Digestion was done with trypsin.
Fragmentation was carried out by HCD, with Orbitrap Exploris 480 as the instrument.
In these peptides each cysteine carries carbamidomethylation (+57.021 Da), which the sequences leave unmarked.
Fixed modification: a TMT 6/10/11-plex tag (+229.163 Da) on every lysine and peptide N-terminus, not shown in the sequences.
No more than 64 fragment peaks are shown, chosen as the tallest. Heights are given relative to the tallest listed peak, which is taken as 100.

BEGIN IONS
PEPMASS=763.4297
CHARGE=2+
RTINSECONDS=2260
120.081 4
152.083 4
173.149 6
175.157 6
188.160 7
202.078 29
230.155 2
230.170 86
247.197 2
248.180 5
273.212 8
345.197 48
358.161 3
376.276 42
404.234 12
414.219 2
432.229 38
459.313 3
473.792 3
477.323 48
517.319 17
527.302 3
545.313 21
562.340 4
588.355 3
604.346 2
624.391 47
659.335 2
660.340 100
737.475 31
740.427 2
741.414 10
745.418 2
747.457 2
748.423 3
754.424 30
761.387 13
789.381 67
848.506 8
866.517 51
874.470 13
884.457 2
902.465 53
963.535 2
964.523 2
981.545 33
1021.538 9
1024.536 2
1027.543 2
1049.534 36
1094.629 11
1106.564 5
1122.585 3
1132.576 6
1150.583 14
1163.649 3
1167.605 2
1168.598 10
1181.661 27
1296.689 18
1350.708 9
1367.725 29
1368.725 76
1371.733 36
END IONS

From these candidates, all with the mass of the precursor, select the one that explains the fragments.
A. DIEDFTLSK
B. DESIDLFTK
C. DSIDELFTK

DSIDELFTK, labeled C. Matching b and y ions: 4 for A, 10 for B and 16 for C.

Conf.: 0.99
Ions assigned:
120.081 immonium F
230.170 whole tag
345.197 b1
358.161 internal IDE
376.276 y1
404.234 a2
414.219 b2-H2O
432.229 b2
459.313 y2-H2O
477.323 y2
517.319 a3
527.302 b3-H2O
545.313 b3
624.391 y3
660.340 b4
737.475 y4
754.424 precursor-H2O++
761.387 a5
789.381 b5
848.506 y5-H2O
866.517 y5
874.470 a6
884.457 b6-H2O
902.465 b6
963.535 y6-H2O
964.523 y6-NH3
981.545 y6
1021.538 a7
1049.534 b7
1094.629 y7
1122.585 a8
1132.576 b8-H2O
1150.583 b8
1163.649 y8-H2O
1181.661 y8